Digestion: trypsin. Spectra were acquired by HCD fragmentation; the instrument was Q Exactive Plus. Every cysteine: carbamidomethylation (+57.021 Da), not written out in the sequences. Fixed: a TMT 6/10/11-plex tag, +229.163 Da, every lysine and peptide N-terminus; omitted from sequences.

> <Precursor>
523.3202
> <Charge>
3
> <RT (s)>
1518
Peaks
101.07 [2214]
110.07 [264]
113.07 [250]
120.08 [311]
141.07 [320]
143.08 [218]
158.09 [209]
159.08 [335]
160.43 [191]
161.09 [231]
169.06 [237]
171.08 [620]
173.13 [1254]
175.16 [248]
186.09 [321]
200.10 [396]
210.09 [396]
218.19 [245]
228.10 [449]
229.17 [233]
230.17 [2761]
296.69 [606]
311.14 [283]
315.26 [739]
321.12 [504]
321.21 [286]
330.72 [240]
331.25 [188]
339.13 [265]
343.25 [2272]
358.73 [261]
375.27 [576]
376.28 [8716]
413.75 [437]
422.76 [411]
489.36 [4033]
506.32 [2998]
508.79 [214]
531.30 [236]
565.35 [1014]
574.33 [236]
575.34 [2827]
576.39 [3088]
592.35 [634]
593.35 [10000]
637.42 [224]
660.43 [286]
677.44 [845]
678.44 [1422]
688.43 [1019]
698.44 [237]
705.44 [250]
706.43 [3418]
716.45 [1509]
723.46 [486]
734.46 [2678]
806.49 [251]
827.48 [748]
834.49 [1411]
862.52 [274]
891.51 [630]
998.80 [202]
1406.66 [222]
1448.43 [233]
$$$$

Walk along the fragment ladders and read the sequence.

The neutral mass is 1566.939 Da for the 3+ precursor at m/z 523.3202.

In the y series, reading runs from the C-terminus and begins at water plus a proton (19.018):
y1 376.28: +357.26 = K(+229.16)
y2 489.36: +113.08 = L/I
y3 576.39: +87.03 = S
y4 677.44: +101.05 = T
y5 734.46: +57.02 = G
y6 862.52: +128.06 = Q
Subtract the last y ion from the whole peptide (MH+): 705.43 = residues not identified by this step

b ladder, starting at 1.007 for a proton, read from the N-terminus:
b1 343.25: +342.24 = L/I with the terminal +229.16
b2 506.32: +163.07 = Y
b3 593.35: +87.03 = S
b4 706.43: +113.08 = L/I
b5 834.49: +128.06 = Q
b6 891.51: +57.02 = G

LYSIQGTSLK, calculated mass 1566.939 Da, is the peptide that was matched. Caveat: nothing in these steps tells L from I.

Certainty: 0.99
Peak assignments: 101.07 = immonium Q; 141.07 = internal GT-H2O; 158.09 = internal QG-CO; 159.08 = internal GT; 186.09 = internal QG; 230.17 = whole tag; 315.26 = a1; 343.25 = b1; 358.73 = y5-H2O^2; 376.28 = y1; 422.76 = y6-H2O^2; 489.36 = y2; 506.32 = b2; 565.35 = a3; 575.34 = b3-H2O; 576.39 = y3; 593.35 = b3; 677.44 = y4; 678.44 = a4; 688.43 = b4-H2O; 706.43 = b4; 716.45 = y5-H2O; 734.46 = y5; 834.49 = b5; 862.52 = y6; 891.51 = b6